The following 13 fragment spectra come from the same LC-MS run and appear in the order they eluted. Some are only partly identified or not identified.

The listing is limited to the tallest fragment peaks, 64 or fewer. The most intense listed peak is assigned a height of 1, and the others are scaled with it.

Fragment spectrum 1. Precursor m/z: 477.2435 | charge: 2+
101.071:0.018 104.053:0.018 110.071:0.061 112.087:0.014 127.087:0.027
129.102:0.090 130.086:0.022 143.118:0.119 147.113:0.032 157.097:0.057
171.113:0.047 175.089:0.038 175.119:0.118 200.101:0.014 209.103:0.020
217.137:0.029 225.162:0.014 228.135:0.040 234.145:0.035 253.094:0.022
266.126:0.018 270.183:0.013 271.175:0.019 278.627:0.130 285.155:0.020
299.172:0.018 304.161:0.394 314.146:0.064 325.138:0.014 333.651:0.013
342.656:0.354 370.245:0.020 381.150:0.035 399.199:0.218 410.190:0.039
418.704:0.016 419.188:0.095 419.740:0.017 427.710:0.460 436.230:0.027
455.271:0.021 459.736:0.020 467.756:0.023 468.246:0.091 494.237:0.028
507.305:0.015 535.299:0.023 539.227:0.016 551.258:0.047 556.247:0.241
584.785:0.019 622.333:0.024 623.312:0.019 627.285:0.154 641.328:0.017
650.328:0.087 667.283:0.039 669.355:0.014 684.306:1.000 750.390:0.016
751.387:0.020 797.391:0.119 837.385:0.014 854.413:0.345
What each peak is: 110.071 imm. H; 112.087 imm. R-NH3; 129.102 a2; 143.118 int. GI-CO; 157.097 b2; 171.113 int. GI; 175.119 y1; 209.103 int. AH; 228.135 int. GIG; 253.094 int. HD; 266.126 int. GAH; 270.183 b3; 278.627 y4^2; 299.172 int. GIGA; 304.161 y2; 314.146 y5^2; 333.651 y6-H2O^2; 342.656 y6^2; 381.150 int. GAHD; 399.199 y7^2; 418.704 y8-H2O^2; 419.188 y3; 427.710 y8^2; 507.305 a6; 535.299 b6; 556.247 y4; 622.333 a7; 627.285 y5; 650.328 b7; 667.283 y6-NH3; 684.306 y6; 797.391 y7; 837.385 y8-NH3; 854.413 y8
Candidate peptides: {"VGIGAHDER": "99%"}
Intensity explained: 86%
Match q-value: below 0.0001
Stretches of unproven order: none

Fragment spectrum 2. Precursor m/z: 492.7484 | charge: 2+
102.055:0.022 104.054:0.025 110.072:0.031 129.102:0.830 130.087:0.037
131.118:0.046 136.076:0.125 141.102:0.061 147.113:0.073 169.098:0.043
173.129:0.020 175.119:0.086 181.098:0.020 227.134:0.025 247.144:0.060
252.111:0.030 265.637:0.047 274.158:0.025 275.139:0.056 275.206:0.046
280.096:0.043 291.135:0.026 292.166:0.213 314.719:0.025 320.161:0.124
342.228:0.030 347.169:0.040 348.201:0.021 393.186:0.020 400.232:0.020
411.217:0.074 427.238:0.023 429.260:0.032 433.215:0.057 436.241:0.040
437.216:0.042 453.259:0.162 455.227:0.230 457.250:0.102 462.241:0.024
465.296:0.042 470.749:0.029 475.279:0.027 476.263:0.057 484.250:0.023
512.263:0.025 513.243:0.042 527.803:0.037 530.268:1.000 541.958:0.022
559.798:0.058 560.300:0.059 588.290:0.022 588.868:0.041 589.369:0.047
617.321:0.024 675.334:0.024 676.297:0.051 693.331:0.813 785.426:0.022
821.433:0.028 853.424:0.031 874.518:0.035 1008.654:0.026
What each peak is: 136.076 imm. Y; 175.119 y1; 265.637 y5^2; 274.158 b2-H2O; 275.139 b2-NH3; 292.166 b2; 320.161 b5^2; 347.169 y6^2; 411.217 y7^2; 427.238 a3; 433.215 y4; 437.216 b3-H2O; 455.227 b3; 512.263 y5-H2O; 513.243 y5-NH3; 530.268 y5; 693.331 y6; 821.433 y7
Candidate peptides: {"YKYPSGNR": "99%"}
Intensity explained: 54%
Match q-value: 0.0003
Stretches of unproven order: G6-N7

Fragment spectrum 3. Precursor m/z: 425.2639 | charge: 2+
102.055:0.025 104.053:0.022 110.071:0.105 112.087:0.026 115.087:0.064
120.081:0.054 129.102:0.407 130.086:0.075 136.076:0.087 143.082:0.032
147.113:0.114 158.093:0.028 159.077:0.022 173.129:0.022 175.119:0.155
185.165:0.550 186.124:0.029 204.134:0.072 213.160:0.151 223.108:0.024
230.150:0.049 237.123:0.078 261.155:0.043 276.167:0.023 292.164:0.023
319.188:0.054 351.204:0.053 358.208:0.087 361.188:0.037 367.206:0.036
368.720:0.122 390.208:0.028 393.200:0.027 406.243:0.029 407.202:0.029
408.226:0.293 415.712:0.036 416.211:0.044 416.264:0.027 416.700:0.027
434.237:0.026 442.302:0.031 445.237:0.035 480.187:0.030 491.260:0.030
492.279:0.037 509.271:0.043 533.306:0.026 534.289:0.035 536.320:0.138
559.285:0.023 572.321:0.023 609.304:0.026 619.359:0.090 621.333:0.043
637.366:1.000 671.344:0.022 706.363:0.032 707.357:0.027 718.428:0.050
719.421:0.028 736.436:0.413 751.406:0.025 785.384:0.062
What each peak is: 120.081 imm. F; 129.102 y1-H2O; 130.086 y1-NH3; 147.113 y1; 185.165 a2; 186.124 y2-H2O; 204.134 y2; 213.160 b2; 230.150 int. TK; 319.188 y6^2; 351.204 y3; 368.720 y7^2; 408.226 y4; 434.237 int. TKGF; 442.302 b4; 536.320 y5; 619.359 y6-H2O; 637.366 y6; 718.428 y7-H2O; 736.436 y7
Candidate peptides: {"IVTKGFGK": "99%"}
Intensity explained: 69%
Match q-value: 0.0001
Stretches of unproven order: none
Looks chimeric with: TYKVPENSPGGK [z=3] - 261.155 y3; 358.208 y4; 492.279 b4; 559.285 y6; 785.384 y8

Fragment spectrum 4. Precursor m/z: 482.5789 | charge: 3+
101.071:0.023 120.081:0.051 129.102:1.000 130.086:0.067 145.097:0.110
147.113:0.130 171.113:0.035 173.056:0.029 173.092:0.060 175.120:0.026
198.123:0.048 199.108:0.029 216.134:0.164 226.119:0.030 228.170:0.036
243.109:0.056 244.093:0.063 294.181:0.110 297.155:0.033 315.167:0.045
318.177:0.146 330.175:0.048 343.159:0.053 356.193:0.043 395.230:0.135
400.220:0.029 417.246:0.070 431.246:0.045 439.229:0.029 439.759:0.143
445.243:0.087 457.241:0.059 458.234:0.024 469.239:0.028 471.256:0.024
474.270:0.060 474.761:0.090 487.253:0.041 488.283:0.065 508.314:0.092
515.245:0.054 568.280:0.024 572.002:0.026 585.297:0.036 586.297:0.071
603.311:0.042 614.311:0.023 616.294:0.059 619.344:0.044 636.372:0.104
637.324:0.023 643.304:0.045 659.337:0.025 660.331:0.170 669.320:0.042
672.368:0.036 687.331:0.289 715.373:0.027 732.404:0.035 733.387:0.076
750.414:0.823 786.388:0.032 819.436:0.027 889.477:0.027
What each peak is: 145.097 a2; 173.056 y2-NH3; 173.092 b2; 244.093 int. GDA; 315.167 int. ADK; 318.177 y3; 343.159 int. AVGD; 400.220 y4-NH3; 417.246 y4; 469.239 b5-H2O; 471.256 y5-NH3; 487.253 b5; 488.283 y5; 515.245 b11^2; 585.297 y6-H2O; 603.311 y6; 616.294 b6; 637.324 y13^2; 643.304 y7-NH3; 659.337 a7; 660.331 y7; 669.320 b7-H2O; 687.331 b7
Candidate peptides: {"TADKAEAVGDAVKNG": "99%"}
Intensity explained: 28%
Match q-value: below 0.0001
Stretches of unproven order: T1-A2, D3-A5, K13-G15
Looks chimeric with: SKNQLTFK [z=2] - 147.113 y1; 216.134 b2; 294.181 y2; 330.175 b3; 395.230 y3; 458.234 b4; 508.314 y4; 636.372 y5; 672.368 b6; 750.414 y6; 819.436 b7

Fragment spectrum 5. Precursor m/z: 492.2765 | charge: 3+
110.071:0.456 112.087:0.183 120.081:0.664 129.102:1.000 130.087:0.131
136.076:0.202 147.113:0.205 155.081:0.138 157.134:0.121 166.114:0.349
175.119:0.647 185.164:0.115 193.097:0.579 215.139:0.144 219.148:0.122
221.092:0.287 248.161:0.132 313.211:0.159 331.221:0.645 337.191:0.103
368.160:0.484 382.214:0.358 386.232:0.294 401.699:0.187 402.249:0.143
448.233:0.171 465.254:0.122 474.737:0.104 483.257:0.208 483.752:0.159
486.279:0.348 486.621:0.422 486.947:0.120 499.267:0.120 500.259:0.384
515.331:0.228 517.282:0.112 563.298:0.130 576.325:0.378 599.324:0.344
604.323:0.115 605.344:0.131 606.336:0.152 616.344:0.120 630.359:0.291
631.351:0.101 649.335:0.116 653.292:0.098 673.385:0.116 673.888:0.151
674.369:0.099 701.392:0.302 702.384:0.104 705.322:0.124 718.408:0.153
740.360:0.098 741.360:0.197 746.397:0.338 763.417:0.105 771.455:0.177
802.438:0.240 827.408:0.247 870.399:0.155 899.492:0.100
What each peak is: 112.087 imm. R-NH3; 120.081 imm. F; 175.119 y1; 337.191 b6^2; 402.249 y3; 448.233 b4; 486.279 precursor-H2O^3; 515.331 y4; 576.325 b5; 630.359 y5; 631.351 y11^2; 673.385 b6; 701.392 y6; 802.438 y7; 899.492 y8
Candidate peptides: {"GRFSKPTADLVQR": "99%"}
Intensity explained: 27%
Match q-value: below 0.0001
Stretches of unproven order: G1-R2, F3-S4, V11-Q12

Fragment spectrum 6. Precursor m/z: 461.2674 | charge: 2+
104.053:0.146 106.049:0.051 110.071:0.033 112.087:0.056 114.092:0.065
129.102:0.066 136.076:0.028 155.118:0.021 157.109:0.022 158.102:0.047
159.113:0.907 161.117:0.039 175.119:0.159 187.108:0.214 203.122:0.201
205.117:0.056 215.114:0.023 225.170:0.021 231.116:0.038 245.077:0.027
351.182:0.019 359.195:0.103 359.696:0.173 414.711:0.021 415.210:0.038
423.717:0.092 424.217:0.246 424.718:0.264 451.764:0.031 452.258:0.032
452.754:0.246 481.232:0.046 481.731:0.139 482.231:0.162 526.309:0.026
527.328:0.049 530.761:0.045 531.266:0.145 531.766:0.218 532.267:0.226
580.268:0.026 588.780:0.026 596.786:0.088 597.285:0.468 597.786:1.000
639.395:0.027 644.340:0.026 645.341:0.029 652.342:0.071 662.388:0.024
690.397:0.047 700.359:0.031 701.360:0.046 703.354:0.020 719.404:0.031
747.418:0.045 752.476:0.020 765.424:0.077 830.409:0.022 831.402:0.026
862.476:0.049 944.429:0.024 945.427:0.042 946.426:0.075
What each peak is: 112.087 imm. R-NH3; 136.076 imm. Y; 157.109 y1-H2O; 175.119 y1; 215.114 y2-NH3; 452.258 precursor-H2O^2; 452.754 precursor-NH3^2; 527.328 b5; 652.342 y6; 690.397 b6; 747.418 b7; 765.424 y7
Candidate peptides: {"RLSIGYGR": "90%"}
Intensity explained: 12%
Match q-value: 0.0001
Stretches of unproven order: S3-G5

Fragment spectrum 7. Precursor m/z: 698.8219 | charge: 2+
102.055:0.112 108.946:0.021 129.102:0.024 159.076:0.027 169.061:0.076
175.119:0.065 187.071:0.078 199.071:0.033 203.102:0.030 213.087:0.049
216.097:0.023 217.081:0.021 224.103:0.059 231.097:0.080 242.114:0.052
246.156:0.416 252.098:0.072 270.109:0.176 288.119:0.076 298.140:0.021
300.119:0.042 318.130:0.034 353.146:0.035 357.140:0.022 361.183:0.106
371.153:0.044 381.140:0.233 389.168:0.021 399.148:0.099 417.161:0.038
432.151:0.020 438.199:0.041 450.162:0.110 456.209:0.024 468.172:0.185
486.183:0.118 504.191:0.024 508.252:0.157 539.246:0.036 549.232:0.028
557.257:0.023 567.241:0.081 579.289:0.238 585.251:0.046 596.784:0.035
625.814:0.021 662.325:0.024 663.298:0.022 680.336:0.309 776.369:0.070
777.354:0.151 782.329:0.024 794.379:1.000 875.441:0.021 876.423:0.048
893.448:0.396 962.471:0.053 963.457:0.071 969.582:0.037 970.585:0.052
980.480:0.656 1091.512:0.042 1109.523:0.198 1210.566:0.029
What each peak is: 102.055 a1; 159.076 a2; 169.061 b2-H2O; 175.119 y1; 187.071 b2; 199.071 int. ES-H2O; 203.102 int. TE-CO; 213.087 int. TE-H2O; 216.097 int. NT; 217.081 int. ES; 231.097 int. TE; 246.156 y2; 270.109 b3-H2O; 288.119 b3; 300.119 int. TES-H2O; 318.130 int. TES; 361.183 y3; 389.168 a4; 399.148 b4-H2O; 417.161 b4; 486.183 b5-H2O; 504.191 b5; 508.252 y4; 579.289 y5; 585.251 b6-H2O; 596.784 y11-H2O^2; 662.325 y6-H2O; 680.336 y6; 776.369 y7-H2O; 777.354 y7-NH3; 794.379 y7; 875.441 y8-H2O; 876.423 y8-NH3; 893.448 y8; 962.471 y9-H2O; 963.457 y9-NH3; 980.480 y9; 1091.512 y10-H2O; 1109.523 y10; 1210.566 y11
Candidate peptides: {"EGTESVNTAFDAR": "99%"}
Intensity explained: 80%
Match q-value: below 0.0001
Stretches of unproven order: E1-G2

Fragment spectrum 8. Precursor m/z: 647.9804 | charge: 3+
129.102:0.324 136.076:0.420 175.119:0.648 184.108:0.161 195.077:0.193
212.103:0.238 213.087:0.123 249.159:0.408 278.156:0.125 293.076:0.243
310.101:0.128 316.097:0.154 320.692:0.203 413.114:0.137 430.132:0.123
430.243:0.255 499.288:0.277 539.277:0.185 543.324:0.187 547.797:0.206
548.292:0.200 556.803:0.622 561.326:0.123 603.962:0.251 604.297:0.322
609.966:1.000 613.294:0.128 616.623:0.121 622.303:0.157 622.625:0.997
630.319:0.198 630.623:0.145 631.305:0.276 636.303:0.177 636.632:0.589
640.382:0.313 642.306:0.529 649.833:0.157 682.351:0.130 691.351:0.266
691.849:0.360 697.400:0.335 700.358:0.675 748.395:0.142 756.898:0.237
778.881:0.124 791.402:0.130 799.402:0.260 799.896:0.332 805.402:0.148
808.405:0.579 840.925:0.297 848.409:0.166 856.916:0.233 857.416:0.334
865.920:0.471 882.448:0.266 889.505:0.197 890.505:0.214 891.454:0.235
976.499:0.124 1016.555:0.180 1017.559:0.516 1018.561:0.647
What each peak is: 136.076 imm. Y; 175.119 y1; 184.108 a2; 195.077 b2-NH3; 212.103 b2; 213.087 int. PD; 310.101 b3-NH3; 316.097 int. PDC; 413.114 b4-NH3; 499.288 y7^2; 547.797 y8-H2O^2; 548.292 y8-NH3^2; 556.803 y8^2; 609.966 y15^3; 642.306 precursor-NH3^3; 649.833 y10^2; 691.351 y11-H2O^2; 691.849 y11-NH3^2; 700.358 y11^2; 756.898 y12^2; 799.402 y13-H2O^2; 799.896 y13-NH3^2; 808.405 y13^2; 856.916 y14-H2O^2; 857.416 y14-H2O^2+i; 865.920 y14^2
Candidate peptides: {"NPDCITADDRVFYTRR": "99%"}
Intensity explained: 48%
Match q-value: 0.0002
Stretches of unproven order: A7-D8, R10-R15
Looks chimeric with: SALPHNKTQRFEAEATLGPLASPR [z=4] - 430.243 y4; 543.324 y5; 640.382 y6; 697.400 y7

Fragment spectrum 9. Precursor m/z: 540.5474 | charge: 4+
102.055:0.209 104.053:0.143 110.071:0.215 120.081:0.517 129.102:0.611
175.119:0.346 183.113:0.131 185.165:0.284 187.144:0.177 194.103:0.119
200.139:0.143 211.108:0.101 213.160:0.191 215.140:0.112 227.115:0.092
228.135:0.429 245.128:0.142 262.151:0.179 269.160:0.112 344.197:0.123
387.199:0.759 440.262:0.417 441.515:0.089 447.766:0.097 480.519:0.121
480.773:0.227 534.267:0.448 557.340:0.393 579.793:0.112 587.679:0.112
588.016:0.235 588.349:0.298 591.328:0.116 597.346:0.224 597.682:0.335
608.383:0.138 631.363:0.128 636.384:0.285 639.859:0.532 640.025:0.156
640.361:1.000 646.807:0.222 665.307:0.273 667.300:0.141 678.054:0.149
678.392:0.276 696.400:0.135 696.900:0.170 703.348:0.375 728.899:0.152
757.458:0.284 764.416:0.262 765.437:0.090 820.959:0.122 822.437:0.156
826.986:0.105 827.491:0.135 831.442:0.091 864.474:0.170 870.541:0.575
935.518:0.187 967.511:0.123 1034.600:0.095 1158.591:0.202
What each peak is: 102.055 imm. E; 120.081 imm. F; 175.119 y1; 262.151 y2; 579.793 y10^2; 728.899 y13^2; 764.416 y14^2; 820.959 y15^2; 864.474 y16^2; 1158.591 y10
Candidate peptides: {"IGNFSLAGLKPGAWKELDSR": "85%"}
Intensity explained: 15%
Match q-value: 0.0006
Stretches of unproven order: I1-F4, G8-K10, P11-D18
Looks chimeric with: SRPVPVKEAAALYRLHELMFPDR [z=5] - 387.199 y3; 440.262 b4; 534.267 y4; 636.384 b6; 665.307 y5

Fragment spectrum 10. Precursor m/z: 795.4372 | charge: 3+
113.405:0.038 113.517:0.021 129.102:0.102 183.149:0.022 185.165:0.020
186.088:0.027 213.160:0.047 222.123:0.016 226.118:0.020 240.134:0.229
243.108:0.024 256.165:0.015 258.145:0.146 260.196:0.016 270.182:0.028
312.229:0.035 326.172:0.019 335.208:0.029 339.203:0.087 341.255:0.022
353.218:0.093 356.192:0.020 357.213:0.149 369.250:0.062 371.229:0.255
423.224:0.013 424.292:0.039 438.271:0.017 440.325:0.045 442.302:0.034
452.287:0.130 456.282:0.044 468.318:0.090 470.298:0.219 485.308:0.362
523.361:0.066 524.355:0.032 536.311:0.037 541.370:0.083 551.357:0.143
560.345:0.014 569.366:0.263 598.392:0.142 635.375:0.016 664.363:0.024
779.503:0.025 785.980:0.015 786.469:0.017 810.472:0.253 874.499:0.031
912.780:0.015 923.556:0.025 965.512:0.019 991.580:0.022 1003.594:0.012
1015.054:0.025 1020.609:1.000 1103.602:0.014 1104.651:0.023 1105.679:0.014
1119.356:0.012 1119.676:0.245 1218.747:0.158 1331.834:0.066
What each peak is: 129.102 y1-H2O; 186.088 b2; 243.108 b3; 356.192 b4; 536.311 b6-H2O; 965.512 y19^2; 1015.054 y20^2; 1103.602 y11
Candidate peptides: {"NAGIVVAKTPAQMGAALAEAMKNK": "60%"}
Looks chimeric with: EKIVVPIPDIPQLK [z=2] - 258.145 b2; 260.196 y2; 371.229 b3; 470.298 b4; 485.308 y4; 569.366 b5; 598.392 y5; 779.503 b7; 810.472 y7; 923.556 y8; 991.580 b9; 1020.609 y9; 1119.676 y10; 1218.747 y11; 1331.834 y12

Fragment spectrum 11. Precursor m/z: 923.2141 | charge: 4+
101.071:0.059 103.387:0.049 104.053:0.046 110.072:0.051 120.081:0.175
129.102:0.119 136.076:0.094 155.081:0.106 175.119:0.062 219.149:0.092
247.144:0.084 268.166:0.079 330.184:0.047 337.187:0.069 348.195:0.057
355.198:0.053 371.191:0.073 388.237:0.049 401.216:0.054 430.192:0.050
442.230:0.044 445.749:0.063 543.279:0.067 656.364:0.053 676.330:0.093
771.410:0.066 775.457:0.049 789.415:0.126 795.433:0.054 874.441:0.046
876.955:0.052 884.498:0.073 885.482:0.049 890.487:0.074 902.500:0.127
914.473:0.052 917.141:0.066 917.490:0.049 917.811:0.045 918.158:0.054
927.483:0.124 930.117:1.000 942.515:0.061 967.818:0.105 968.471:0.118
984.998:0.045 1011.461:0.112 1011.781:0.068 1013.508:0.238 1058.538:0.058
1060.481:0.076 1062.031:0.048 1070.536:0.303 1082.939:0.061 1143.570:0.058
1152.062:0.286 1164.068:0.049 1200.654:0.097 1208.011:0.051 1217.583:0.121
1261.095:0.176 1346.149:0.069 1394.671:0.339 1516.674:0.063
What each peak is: 101.071 imm. Q; 104.053 imm. M; 120.081 imm. F; 136.076 imm. Y; 155.081 int. PG; 175.119 y1; 219.149 a2; 247.144 b2; 268.166 int. IPG; 330.184 b3-H2O; 348.195 b3; 355.198 int. PGLS; 371.191 int. QEL; 388.237 y6^2; 401.216 b4-H2O; 430.192 int. TAQE; 442.230 int. AQEL; 445.749 y7^2; 676.330 b6; 771.410 b7-H2O; 775.457 y6; 789.415 b7; 795.433 y14^2; 876.955 y15^2; 884.498 b8-H2O; 885.482 b8-NH3; 890.487 y7; 902.500 b8; 927.483 y16^2; 930.117 y25^3; 967.818 y26^3; 984.998 y17^2; 1013.508 y18^2; 1058.538 y9-H2O; 1062.031 y19-NH3^2; 1070.536 y19^2; 1152.062 y20^2; 1217.583 y21^2; 1261.095 y22^2; 1346.149 y24^2; 1394.671 y25^2
Candidate peptides: {"VFTAQELIPGLSMYNGDTYSAQKVADDVTMIRR": "99%"}
Intensity explained: 76%
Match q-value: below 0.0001
Stretches of unproven order: V1-F2, A4-E6, G10-L11, S20-D26, V28-R32

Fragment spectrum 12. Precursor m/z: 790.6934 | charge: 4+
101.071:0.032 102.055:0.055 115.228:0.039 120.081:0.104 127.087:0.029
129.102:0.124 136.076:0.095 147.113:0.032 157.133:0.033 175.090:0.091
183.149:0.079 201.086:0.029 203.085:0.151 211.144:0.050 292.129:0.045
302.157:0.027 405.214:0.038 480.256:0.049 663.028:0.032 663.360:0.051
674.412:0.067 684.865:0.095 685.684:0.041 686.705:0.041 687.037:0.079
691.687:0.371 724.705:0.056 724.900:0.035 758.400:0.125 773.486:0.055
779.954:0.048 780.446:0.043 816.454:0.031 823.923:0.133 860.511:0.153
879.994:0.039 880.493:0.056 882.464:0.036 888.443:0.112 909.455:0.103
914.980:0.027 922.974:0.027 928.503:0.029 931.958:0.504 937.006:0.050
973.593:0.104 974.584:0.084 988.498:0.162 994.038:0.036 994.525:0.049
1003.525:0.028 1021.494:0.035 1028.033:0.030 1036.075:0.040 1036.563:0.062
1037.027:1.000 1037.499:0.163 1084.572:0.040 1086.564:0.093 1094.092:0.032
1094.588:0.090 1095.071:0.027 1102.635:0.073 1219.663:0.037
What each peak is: 101.071 a2; 102.055 imm. E; 129.102 y1-H2O; 136.076 imm. Y; 147.113 y1; 292.129 b3; 405.214 b4; 663.028 b19^3; 663.360 b19^3+i; 674.412 y6; 686.705 b20^3; 687.037 b20^3+i; 773.486 y7; 779.954 b15^2; 860.511 y8; 879.994 b17^2; 880.493 b17^2+i; 928.503 b18-NH3^2; 937.006 b18^2; 973.593 y9; 974.584 b9; 994.038 b19^2; 1084.572 y21-H2O^2; 1094.092 b21^2; 1102.635 y10
Candidate peptides: {"GAYLLNKTLKSALANAENNAELSVDTLVVK": "90%"}
Intensity explained: 26%
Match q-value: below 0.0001
Stretches of unproven order: G1-Y3, L5-L9, K10-N15, A16-E17, D25-V29

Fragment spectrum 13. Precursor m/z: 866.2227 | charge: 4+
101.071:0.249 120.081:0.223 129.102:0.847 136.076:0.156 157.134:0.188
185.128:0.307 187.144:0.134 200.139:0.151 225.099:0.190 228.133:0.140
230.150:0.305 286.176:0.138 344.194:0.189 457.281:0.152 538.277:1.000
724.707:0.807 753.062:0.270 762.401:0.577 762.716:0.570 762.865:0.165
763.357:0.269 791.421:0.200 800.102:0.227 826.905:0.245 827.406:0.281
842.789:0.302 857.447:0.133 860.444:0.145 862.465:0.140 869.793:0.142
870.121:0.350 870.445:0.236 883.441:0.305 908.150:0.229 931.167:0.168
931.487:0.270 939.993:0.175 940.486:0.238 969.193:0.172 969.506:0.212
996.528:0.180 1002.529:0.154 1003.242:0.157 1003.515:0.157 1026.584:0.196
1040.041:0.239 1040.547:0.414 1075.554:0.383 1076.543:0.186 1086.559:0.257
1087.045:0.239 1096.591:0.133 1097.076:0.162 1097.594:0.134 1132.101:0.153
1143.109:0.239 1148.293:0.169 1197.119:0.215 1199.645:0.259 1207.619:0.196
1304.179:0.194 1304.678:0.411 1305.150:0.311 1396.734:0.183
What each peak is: 101.071 imm. Q; 136.076 imm. Y; 230.150 b2; 286.176 int. TLA; 344.194 b3; 457.281 b4; 538.277 y9^2; 762.865 y13^2; 826.905 y14^2; 827.406 y14^2+i; 869.793 y23^3; 870.121 y23^3+i; 883.441 y15^2; 931.167 y25^3; 931.487 y16-NH3^2; 939.993 y16^2; 996.528 y17^2; 1002.529 y27^3; 1040.041 y18^2; 1040.547 y18^2+i; 1075.554 y9; 1096.591 y19^2; 1132.101 y20^2; 1199.645 b11; 1304.179 y23^2; 1304.678 y23^2+i
Candidate peptides: {"TKNITLALSQEALSLIIKNGYDPQYGARPMR": "90%"}
Intensity explained: 41%
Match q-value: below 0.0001
Stretches of unproven order: T1-K2, T5-L6, A7-L8, S9-E11, N19-D22, P23-R31

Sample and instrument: The sample under study is from Akkermansia muciniphila ATCC BAA-835. Cell pellets lysed by sonication in Tris buffer, proteins reduced, alkylated and trypsin digested; peptides analysed by nanoLC-MS/MS on an nLC1000 with an Orbitrap Exploris 480. Conditions of this sample: strain: MucT (ATCC BAA-835); material: cells; medium: basal medium; treatment: vehicle control; time: 12 h. Peptides were generated by digestion with trypsin. MS instrument: Orbitrap Exploris 480 | fragmentation: HCD.